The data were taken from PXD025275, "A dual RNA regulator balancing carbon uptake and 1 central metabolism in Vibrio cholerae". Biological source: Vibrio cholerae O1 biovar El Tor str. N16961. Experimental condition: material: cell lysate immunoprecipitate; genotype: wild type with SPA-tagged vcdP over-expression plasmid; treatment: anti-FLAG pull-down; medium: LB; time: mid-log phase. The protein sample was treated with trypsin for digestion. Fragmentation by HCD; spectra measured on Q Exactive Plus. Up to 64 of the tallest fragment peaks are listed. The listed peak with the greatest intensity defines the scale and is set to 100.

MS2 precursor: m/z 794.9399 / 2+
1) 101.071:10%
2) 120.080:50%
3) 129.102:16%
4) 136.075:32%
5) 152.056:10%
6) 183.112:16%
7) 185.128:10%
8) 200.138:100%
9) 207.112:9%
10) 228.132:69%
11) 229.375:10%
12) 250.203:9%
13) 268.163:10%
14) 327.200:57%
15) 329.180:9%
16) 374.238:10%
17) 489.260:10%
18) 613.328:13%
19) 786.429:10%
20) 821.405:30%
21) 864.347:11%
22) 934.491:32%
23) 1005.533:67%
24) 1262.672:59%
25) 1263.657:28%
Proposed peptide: NLVGTVAINFADGAVK (confidence 90%)
Modifications: none
Formula: C71H117N19O22
Calculated mass: 1587.8621 Da
Error: +2.0 ppm
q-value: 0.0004
Taxon: Vibrio cholerae
Measured neutral mass: 1587.865 Da
Residues the ladder does not order: N1-L2, G4-V6, N9-A11, G13-K16
Fragment matches:
1) 101.071:10% = unknown
2) 120.080:50% = imm F
3) 129.102:16% = y1-H2O
4) 136.075:32% = unknown
5) 152.056:10% = unknown
6) 183.112:16% = unknown
7) 185.128:10% = int AI
8) 200.138:100% = a2
9) 207.112:9% = unknown
10) 228.132:69% = b2
11) 229.375:10% = unknown
12) 250.203:9% = unknown
13) 268.163:10% = unknown
14) 327.200:57% = b3
15) 329.180:9% = int GTVA
16) 374.238:10% = y4
17) 489.260:10% = y5
18) 613.328:13% = unknown
19) 786.429:10% = parent-NH3++
20) 821.405:30% = y8
21) 864.347:11% = unknown
22) 934.491:32% = y9
23) 1005.533:67% = y10
24) 1262.672:59% = y13
25) 1263.657:28% = unknown